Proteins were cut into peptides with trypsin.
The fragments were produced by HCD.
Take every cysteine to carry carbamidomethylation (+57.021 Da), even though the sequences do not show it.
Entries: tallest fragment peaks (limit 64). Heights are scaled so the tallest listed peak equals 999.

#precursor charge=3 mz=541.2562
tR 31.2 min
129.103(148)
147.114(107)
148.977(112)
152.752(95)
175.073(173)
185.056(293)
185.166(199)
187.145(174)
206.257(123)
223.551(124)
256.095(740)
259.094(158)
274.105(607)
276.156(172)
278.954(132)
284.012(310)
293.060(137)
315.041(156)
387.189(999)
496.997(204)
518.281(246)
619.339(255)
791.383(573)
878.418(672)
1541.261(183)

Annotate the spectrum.
147.114  y1
276.156  y2
518.281  y4
619.339  y5
791.383  y7
878.418  y8
274.105  b3
387.189  b4
129.103  y1-H2O
185.056  b2-H2O
256.095  b3-H2O
175.073  a2
259.094  internal EE

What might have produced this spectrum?
* DSALVEESN(deam)GTLEEK (very high, 99%)

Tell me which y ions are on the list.
y1, y2, y4, y5, y7 and y8.